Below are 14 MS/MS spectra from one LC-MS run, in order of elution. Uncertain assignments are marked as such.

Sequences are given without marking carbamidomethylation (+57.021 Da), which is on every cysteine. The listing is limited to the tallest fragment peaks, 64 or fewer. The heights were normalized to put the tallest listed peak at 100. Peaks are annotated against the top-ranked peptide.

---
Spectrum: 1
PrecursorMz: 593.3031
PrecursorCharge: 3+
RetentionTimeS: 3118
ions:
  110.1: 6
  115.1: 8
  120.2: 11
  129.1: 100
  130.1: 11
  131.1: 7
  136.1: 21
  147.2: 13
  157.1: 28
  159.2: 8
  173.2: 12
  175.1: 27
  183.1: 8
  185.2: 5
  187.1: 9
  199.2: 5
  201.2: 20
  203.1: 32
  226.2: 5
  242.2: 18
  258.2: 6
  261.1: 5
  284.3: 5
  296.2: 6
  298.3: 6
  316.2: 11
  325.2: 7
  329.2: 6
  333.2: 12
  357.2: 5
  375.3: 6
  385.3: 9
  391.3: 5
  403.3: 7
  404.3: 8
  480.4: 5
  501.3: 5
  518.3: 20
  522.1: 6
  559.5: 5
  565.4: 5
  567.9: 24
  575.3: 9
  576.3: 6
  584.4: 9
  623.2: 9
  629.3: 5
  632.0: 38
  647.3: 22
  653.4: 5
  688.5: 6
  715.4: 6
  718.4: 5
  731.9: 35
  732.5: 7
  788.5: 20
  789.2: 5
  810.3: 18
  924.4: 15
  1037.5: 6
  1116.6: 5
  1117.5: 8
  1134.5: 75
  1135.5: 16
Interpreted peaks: 147.2 = y1 +K | 333.2 = y3 +GE | 404.3 = y4 +A | 518.3 = y5 +N | 647.3 = y6 +E | 810.3 = y7 +Y | 924.4 = y8 +N | 1037.5 = y9 +L | 1134.5 = y10 +P | 567.9 = y10^2 | 632.0 = y11^2 +K | 731.9 = y13^2 +SL | 788.5 = y14^2 +I | 203.1 = b2 +SD | 316.2 = b3 +I | 403.3 = b4 +S | 129.1 = y1-18 | 258.2 = y2-18 | 501.3 = y5-17 | 629.3 = y6-18 | 1116.6 = y10-18 | 1117.5 = y10-17 | 385.3 = b4-18 | 175.1 = a2 | 136.1 = Y immonium | 1135.5 = y10 M+1
Candidates:
* SDISLKPLNYENAGEK, secure
Molecular formula: C77H124N20O28; Calculated mass: 1776.8894 Da; Precursor mass error: -1.1 ppm; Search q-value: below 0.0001

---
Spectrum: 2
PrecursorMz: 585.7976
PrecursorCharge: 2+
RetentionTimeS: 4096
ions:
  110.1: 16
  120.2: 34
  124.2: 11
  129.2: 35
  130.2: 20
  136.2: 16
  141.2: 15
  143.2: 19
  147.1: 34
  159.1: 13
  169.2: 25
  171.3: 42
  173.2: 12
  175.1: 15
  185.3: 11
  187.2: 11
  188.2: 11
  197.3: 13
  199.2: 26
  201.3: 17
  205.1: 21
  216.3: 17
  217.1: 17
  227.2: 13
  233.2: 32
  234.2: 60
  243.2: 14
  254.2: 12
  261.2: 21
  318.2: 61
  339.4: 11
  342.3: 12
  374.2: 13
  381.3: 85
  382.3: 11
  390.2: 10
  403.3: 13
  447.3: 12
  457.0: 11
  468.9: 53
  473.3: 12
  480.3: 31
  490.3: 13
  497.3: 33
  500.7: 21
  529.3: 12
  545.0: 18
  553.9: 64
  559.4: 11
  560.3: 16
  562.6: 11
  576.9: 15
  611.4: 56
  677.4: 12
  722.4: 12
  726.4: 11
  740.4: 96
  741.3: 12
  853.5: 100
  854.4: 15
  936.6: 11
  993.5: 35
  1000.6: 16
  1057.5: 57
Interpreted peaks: 147.1 = y1 +K | 234.2 = y2 +S | 381.3 = y3 +F | 480.3 = y4 +V | 611.4 = y5 +M | 740.4 = y6 +E | 853.5 = y7 +L | 1000.6 = y8 +M(+15.99) | 1057.5 = y9 +G | 529.3 = y9^2 | 171.3 = b2 +LG | 318.2 = b3 +M(+15.99) | 560.3 = b5 +LE | 129.2 = y1-18 | 217.1 = y2-17 | 143.2 = a2 | 403.3 = a4 | 576.9 = parent-18^2 | 120.2 = F immonium | 382.3 = y3 M+1 | 741.3 = y6 M+1 | 854.4 = y7 M+1
Candidates:
* LGM(+15.99)LEMVFSK, secure
Molecular formula: C52H87N11O15S2; Calculated mass: 1169.5825 Da; Precursor mass error: -1.5 ppm; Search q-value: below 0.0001

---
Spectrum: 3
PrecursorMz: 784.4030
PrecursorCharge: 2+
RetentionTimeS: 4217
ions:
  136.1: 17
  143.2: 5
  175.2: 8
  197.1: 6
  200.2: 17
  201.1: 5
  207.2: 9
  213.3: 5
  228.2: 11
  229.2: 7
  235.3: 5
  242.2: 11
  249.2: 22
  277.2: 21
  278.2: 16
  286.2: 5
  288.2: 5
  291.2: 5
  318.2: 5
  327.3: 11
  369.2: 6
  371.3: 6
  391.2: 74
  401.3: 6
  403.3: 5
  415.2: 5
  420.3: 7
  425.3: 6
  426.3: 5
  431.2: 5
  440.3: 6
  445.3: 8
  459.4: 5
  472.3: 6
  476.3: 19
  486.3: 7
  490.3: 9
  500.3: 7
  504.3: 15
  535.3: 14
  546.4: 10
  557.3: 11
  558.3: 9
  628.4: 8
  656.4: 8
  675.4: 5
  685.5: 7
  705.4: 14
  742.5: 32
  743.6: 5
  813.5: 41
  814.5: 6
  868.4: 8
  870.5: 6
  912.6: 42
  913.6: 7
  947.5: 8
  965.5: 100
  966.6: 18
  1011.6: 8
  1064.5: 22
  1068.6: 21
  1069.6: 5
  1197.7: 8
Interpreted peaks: 291.2 = y3 +SGK | 420.3 = y4 +E | 535.3 = y5 +D | 705.4 = y7 +GI | 868.4 = y8 +Y | 965.5 = y9 +P | 1064.5 = y10 +V | 277.2 = b2 +LY | 391.2 = b3 +N | 504.3 = b4 +I | 947.5 = y9-18 | 486.3 = b4-18 | 249.2 = a2 | 476.3 = a4 | 136.1 = Y immonium | 966.6 = y9 M+1
Candidates:
* LYNIVPYGIDESGK, secure
Molecular formula: C72H110N16O23; Calculated mass: 1566.7930 Da; Precursor mass error: -1.0 ppm; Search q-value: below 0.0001

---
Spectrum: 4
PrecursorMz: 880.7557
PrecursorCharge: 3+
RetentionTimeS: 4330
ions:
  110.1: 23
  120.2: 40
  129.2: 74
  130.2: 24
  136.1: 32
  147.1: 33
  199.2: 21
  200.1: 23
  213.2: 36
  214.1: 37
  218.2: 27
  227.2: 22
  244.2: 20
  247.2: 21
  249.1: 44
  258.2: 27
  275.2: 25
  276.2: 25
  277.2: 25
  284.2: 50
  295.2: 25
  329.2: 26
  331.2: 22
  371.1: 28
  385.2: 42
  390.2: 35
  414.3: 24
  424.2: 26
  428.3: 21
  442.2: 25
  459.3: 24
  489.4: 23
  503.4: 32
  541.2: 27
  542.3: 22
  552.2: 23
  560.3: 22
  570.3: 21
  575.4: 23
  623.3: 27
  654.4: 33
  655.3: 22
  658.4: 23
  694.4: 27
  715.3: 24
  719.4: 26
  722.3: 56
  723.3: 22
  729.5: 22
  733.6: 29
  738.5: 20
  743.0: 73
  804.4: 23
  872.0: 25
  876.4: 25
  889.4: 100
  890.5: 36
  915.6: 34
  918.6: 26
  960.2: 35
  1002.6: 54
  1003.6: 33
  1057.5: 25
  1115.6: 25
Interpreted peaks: 147.1 = y1 +K | 218.2 = y2 +A | 331.2 = y3 +I | 489.4 = y5 +AS | 719.4 = y7 +DD | 889.4 = y9 +GL | 1002.6 = y10 +I | 1115.6 = y11 +I | 960.2 = y20^2 | 295.2 = b2 +FM(+15.99) | 552.2 = b4 +QE | 623.3 = b5 +A | 722.3 = b6 +V | 876.4 = b17^2 | 129.2 = y1-18 | 120.2 = F immonium | 723.3 = b6 M+1 | 890.5 = y9 M+1 | 1003.6 = y10 M+1
Candidates:
* FM(+15.99)QEAVPEGTGGM(+15.99)SAIIGLDDASIAK, probable
Molecular formula: C112H182N28O41S2; Calculated mass: 2639.2459 Da; Precursor mass error: -0.2 ppm; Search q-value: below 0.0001

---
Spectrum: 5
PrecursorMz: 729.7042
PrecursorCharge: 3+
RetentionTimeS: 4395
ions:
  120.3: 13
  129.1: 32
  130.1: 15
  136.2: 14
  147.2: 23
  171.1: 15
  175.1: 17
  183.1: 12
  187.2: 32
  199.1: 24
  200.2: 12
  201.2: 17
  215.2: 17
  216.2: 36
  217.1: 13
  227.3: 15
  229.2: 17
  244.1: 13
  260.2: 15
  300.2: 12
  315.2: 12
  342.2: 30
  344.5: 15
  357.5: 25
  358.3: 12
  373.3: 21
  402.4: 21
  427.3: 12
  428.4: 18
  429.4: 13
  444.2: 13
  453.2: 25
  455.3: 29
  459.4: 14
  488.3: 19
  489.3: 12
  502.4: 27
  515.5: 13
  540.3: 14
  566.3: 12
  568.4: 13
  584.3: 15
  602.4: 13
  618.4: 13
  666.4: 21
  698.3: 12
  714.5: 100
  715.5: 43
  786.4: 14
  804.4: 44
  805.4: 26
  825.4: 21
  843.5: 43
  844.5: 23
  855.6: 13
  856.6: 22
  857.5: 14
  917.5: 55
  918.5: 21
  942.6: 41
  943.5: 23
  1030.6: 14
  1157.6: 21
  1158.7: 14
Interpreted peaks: 147.2 = y1 +K | 260.2 = y2 +I | 373.3 = y3 +L | 187.2 = y3^2 | 488.3 = y4 +D | 714.5 = y6 +PE | 843.5 = y7 +E | 942.6 = y8 +V | 1157.6 = y10 +SQ | 402.4 = b4 | 618.4 = b6 +SE | 804.4 = b8 +GE | 917.5 = b9 +L | 459.4 = b9^2 | 1030.6 = b10 +L | 129.1 = y1-18 | 825.4 = y7-18 | 175.1 = a2 | 715.5 = y6 M+1 | 805.4 = b8 M+1 | 844.5 = y7 M+1 | 918.5 = b9 M+1 | 943.5 = y8 M+1 | 1158.7 = y10 M+1
Candidates:
* SDKASEGELLSQVEPEDLIK, secure
Molecular formula: C93H155N23O37; Calculated mass: 2186.0954 Da; Precursor mass error: -2.1 ppm; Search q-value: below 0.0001

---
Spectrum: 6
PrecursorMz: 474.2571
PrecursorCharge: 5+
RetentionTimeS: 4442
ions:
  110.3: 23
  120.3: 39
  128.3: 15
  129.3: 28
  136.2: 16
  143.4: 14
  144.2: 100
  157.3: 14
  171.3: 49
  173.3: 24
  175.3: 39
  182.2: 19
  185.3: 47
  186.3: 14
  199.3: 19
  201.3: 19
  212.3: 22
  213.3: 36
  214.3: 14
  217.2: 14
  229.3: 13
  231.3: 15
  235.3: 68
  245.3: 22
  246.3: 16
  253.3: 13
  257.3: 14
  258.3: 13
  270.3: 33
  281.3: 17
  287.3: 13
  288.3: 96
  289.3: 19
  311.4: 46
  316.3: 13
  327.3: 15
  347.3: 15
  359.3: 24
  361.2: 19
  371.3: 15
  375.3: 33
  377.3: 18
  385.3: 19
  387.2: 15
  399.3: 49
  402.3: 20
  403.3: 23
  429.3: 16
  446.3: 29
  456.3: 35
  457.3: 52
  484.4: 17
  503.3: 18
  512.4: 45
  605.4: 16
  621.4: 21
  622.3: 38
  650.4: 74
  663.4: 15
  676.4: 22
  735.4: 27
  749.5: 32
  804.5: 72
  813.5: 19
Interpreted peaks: 175.3 = y1 +R | 605.4 = y5 | 676.4 = y6 +A | 813.5 = y7 +H | 270.3 = b2 +RI | 399.3 = b3 +E | 512.4 = b4 +L | 157.3 = y1-18 | 327.3 = y3-18 | 253.3 = b2-17 | 129.3 = a1 | 371.3 = a3 | 110.3 = H immonium | 120.3 = F immonium
Candidates:
* RIELLAEDFSDKHHALFLGR, probable
Molecular formula: C107H167N31O30; Calculated mass: 2366.2495 Da; Precursor mass error: -0.2 ppm; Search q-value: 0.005

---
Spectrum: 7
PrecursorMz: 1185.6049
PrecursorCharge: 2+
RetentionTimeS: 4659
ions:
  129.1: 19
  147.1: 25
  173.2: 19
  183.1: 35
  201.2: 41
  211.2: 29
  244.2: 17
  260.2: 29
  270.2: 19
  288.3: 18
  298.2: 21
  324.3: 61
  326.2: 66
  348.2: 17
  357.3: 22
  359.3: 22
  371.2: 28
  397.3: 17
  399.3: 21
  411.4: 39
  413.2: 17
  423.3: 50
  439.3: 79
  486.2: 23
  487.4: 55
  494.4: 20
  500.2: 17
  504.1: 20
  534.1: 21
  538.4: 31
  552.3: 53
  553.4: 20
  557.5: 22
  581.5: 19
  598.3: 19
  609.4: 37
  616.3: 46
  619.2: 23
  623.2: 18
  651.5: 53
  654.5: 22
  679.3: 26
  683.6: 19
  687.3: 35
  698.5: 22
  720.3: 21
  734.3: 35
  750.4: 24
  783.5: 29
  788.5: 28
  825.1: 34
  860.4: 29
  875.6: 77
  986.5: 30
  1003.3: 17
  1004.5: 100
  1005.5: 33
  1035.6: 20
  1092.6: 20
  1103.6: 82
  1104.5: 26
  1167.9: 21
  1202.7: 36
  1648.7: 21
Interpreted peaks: 147.1 = y1 +K | 679.3 = y6 | 750.4 = y7 +A | 1035.6 = y10 +PGM | 1092.6 = y11 +G | 1648.7 = y17 | 825.1 = y17^2 | 860.4 = y18^2 +A | 326.2 = b3 +IDP | 439.3 = b4 +I | 552.3 = b5 +I | 651.5 = b6 +V | 129.1 = y1-18 | 581.5 = y12-18^2 | 211.2 = b2-18 | 201.2 = a2 | 298.2 = a3 | 411.4 = a4 | 553.4 = b5 M+1
Candidates:
* IDPIIVAPDGSLSGPGMACTTVAK, probable
Molecular formula: C102H172N26O34S2; Calculated mass: 2369.1971 Da; Precursor mass error: -0.8 ppm; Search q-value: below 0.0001

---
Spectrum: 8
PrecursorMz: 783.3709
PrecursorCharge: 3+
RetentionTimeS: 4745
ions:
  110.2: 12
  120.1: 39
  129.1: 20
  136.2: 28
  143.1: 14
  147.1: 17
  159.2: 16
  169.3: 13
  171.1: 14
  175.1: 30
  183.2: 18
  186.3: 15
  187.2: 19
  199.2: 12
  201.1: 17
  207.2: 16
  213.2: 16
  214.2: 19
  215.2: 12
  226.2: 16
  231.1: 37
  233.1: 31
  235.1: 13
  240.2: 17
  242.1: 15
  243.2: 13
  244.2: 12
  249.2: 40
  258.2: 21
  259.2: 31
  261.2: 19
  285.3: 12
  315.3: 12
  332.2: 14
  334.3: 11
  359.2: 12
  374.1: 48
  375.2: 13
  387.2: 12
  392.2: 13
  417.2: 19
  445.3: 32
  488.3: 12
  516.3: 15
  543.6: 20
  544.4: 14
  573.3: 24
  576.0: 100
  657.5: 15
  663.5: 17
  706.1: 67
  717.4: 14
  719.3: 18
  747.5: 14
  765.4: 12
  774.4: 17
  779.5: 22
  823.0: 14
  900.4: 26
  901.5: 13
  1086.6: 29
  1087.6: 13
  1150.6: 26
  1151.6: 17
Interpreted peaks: 175.1 = y1 +R | 663.5 = y5 | 332.2 = y5^2 | 1150.6 = y9 | 576.0 = y9^2 | 657.5 = y10^2 +Y | 706.1 = y11^2 +P | 779.5 = y12^2 +F | 823.0 = y13^2 +S | 392.2 = b3 +EFD | 285.3 = y2-18 | 259.2 = b2-18 | 374.1 = b3-18 | 445.3 = b4-18 | 516.3 = b5-18 | 573.3 = b6-18 | 249.2 = a2 | 120.1 = F immonium | 136.2 = Y immonium | 375.2 = b3-18 M+1 | 1151.6 = y9 M+1
Candidates:
* EFDAAGISFPYPQM(+15.99)DVNFKR, probable
Molecular formula: C107H154N26O32S; Calculated mass: 2347.0943 Da; Precursor mass error: -1.5 ppm; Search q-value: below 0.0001

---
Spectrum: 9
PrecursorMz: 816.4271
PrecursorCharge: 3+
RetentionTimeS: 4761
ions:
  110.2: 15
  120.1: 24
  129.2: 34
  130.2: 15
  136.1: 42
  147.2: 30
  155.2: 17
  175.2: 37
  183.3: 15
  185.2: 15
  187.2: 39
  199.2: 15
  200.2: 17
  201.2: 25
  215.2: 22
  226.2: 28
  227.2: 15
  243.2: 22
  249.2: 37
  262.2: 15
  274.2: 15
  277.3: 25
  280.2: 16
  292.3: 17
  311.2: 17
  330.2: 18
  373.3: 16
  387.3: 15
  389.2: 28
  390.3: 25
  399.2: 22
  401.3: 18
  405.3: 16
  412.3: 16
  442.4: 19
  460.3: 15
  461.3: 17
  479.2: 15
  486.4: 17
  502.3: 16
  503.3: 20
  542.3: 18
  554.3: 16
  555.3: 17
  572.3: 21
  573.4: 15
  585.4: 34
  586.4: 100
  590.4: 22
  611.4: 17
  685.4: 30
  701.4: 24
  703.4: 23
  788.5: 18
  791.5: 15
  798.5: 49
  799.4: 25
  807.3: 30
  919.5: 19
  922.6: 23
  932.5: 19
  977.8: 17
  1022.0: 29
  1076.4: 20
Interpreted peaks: 175.2 = y1 +R | 274.2 = y2 +V | 373.3 = y3 +V | 187.2 = y3^2 | 791.5 = y7 | 572.3 = y10^2 +SHQ | 922.6 = y16^2 | 1022.0 = y18^2 +AQ | 277.3 = b2 +LY | 405.3 = b3 +Q | 586.4 = b5-18 | 249.2 = a2 | 460.3 = y8^2 or b8^2 | 919.5 = y8 or b8 | 110.2 = H immonium | 120.1 = F immonium | 136.1 = Y immonium
Candidates:
* LYQAQTLTQQESHQLFSAVVR, secure
Molecular formula: C108H171N31O34; Calculated mass: 2446.2605 Da; Precursor mass error: -0.4 ppm; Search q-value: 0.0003

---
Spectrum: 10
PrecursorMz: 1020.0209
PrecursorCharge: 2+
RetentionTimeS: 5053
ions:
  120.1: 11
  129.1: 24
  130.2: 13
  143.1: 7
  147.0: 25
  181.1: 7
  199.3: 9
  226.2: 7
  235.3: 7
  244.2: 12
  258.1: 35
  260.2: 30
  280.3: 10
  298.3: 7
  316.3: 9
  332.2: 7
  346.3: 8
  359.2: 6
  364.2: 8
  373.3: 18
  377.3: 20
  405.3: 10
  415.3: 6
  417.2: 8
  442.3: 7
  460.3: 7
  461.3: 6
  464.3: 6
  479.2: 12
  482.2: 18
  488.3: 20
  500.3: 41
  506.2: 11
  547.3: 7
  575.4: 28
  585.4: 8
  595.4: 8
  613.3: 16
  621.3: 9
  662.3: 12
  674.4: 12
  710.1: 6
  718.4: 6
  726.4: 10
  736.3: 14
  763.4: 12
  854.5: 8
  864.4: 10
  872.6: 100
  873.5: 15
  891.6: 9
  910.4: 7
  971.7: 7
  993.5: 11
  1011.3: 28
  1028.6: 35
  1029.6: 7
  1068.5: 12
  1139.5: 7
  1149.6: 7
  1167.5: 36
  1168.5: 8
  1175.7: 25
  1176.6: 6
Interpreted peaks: 147.0 = y1 +K | 260.2 = y2 +I | 373.3 = y3 +I | 575.4 = y5 +SD | 674.4 = y6 +V | 872.6 = y8 +PT | 971.7 = y9 +V | 1028.6 = y10 +G | 1175.7 = y11 +F | 710.1 = y13^2 +DK | 891.6 = y16^2 +FTD | 143.1 = b2 +AA | 258.1 = b3 +D | 405.3 = b4 +F | 506.2 = b5 +T | 621.3 = b6 +D | 736.3 = b7 +D | 864.4 = b8 +K | 1068.5 = b10 +FG | 1167.5 = b11 +V | 129.1 = y1-18 | 854.5 = y8-18 | 718.4 = b7-18 | 993.5 = b9-18 | 1149.6 = b11-18 | 1139.5 = a11 | 488.3 = b5-18 or y4 | 120.1 = F immonium | 873.5 = y8 M+1 | 1029.6 = y10 M+1 | 1168.5 = b11 M+1 | 1176.6 = y11 M+1
Candidates:
* AADFTDDKFGVPTVSDIIK, secure
Molecular formula: C92H143N21O31; Calculated mass: 2038.0259 Da; Precursor mass error: +0.7 ppm; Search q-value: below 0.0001

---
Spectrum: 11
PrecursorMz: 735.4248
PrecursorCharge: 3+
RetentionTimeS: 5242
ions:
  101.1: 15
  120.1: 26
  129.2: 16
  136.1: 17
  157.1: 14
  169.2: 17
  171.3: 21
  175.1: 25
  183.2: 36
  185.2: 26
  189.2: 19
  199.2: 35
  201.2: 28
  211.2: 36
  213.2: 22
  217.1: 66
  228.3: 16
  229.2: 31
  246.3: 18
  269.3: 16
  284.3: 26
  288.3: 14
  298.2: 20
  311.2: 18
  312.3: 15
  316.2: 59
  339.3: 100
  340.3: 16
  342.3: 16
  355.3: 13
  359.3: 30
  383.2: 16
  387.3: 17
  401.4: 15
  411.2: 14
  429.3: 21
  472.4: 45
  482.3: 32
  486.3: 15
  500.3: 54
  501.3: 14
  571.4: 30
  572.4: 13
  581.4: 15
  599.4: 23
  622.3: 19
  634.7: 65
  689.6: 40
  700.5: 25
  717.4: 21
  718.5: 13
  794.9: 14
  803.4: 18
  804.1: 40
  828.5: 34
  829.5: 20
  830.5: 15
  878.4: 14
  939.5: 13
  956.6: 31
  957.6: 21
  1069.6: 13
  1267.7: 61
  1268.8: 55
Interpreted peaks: 175.1 = y1 +R | 246.3 = y2 +A | 359.3 = y3 +L | 472.4 = y4 +I | 571.4 = y5 +V | 700.5 = y6 +E | 828.5 = y7 +Q | 956.6 = y8 +Q | 1069.6 = y9 +L | 1267.7 = y11 +PT | 634.7 = y11^2 | 803.4 = y14^2 +PLQ | 217.1 = b2 +SE | 316.2 = b3 +V | 429.3 = b4 +L | 500.3 = b5 +A | 599.4 = b6 +V | 157.1 = y1-18 | 342.3 = y3-17 | 939.5 = y8-17 | 199.2 = b2-18 | 298.2 = b3-18 | 411.2 = b4-18 | 482.3 = b5-18 | 581.4 = b6-18 | 501.3 = b5 M+1 | 572.4 = y5 M+1 | 829.5 = y7 M+1 | 957.6 = y8 M+1 | 1268.8 = y11 M+1
Candidates:
* SEVLAVPLQPTLQQEVILAR, secure
Molecular formula: C99H170N26O30; Calculated mass: 2203.2576 Da; Precursor mass error: -2.3 ppm; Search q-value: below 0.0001

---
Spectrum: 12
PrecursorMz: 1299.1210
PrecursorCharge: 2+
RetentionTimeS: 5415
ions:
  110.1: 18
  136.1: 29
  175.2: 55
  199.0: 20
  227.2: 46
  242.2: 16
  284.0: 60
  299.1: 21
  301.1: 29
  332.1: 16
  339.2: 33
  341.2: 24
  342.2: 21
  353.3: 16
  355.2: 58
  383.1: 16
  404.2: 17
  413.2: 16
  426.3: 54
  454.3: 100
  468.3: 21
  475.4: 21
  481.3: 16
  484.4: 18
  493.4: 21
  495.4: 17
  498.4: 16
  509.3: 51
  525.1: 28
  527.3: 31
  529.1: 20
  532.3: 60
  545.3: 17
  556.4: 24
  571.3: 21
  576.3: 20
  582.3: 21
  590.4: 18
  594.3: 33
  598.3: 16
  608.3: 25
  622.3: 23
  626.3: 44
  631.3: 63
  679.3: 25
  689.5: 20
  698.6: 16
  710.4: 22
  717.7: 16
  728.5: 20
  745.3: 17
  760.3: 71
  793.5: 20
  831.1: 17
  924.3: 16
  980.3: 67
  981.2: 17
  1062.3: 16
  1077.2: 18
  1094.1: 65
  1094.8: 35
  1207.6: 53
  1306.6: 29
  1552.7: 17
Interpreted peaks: 175.2 = y1 +R | 475.4 = y5 | 532.3 = y6 +G | 631.3 = y7 +V | 760.3 = y8 +E | 980.3 = y10 +GY | 1207.6 = y12 +IN | 1306.6 = y13 +V | 1552.7 = y15 +DM | 527.3 = b6 | 626.3 = b7 +V | 509.3 = b6-18 | 608.3 = b7-18 | 679.3 = b8-18 | 793.5 = b9-18 | 242.2 = a3 | 598.3 = a7 | 136.1 = Y immonium | 981.2 = y10 M+1
Candidates:
* TAPEGAVANAYDMVINGYEVGGGSVR, probable
Molecular formula: C111H173N31O39S; Calculated mass: 2596.2228 Da; Precursor mass error: +1.8 ppm; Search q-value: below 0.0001

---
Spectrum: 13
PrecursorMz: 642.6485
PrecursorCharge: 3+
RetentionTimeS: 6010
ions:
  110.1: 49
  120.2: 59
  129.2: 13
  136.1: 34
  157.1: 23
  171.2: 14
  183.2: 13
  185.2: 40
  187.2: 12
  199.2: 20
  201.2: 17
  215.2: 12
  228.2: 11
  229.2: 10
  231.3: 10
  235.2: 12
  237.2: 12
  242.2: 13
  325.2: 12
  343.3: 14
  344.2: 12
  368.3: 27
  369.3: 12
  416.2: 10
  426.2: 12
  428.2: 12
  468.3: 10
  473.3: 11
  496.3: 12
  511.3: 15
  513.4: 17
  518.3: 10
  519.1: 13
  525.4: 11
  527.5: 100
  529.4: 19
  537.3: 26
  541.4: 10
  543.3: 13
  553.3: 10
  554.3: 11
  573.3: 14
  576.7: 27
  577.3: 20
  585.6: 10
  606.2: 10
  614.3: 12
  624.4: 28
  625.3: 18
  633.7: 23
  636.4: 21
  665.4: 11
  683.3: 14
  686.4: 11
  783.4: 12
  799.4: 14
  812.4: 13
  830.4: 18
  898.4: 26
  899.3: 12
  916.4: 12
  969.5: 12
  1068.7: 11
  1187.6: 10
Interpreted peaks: 537.3 = y5 | 636.4 = y6 +V | 783.4 = y7 +F | 898.4 = y8 +D | 683.3 = b7 | 830.4 = b8 +F | 665.4 = b7-18 | 812.4 = b8-18 | 686.4 = b13-18^2 | 120.2 = F immonium | 899.3 = y8 M+1
Candidates:
* QPDGTIAFVVDFVGADM(+15.99)K, favoured
* QPDGTIAFVVDFTGAEMK, outside chance

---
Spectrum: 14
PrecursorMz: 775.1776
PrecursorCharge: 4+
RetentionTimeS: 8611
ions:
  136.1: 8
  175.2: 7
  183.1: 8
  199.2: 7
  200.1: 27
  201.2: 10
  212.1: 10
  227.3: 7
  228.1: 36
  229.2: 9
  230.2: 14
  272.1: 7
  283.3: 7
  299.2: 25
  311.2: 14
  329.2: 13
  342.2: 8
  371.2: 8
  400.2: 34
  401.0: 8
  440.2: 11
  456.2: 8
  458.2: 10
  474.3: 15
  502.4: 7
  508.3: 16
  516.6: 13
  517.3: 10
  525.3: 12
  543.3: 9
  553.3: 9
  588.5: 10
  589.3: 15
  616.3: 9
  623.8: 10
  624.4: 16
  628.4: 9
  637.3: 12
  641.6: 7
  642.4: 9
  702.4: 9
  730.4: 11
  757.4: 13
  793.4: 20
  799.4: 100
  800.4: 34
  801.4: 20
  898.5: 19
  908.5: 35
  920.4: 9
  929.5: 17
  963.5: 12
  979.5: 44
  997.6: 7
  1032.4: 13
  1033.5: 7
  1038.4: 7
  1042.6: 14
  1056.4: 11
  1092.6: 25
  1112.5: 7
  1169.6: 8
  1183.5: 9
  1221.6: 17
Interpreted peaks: 175.2 = y1 +R | 474.3 = y4 +ANN | 702.4 = y6 +LD | 799.4 = y7 +P | 400.2 = y7^2 | 898.5 = y8 +V | 997.6 = y9 +V | 1112.5 = y10 +D | 1183.5 = y11 +A | 228.1 = b2 +NI | 299.2 = b3 +A | 920.4 = b9 | 908.5 = b18^2 | 272.1 = y2-17 | 456.2 = y4-18 | 979.5 = y9-18 | 200.1 = a2 | 589.3 = y5 or b6-18 | 800.4 = y7 M+1
Candidates:
* NIAPPNLAELLDLVALGTVADVVPLDANNR, probable
Molecular formula: C137H229N37O44; Calculated mass: 3096.6819 Da; Precursor mass error: -0.2 ppm; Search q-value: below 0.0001

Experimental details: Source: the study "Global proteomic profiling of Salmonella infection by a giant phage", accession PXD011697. The sample: organism: Salmonella enterica serovar Typhimurium; material: cells; medium: M9CA medium with glucose. Cleaved with trypsin. The measurements were made on Orbitrap Fusion Lumos. Fragment m/z values are accurate only to about 0.5.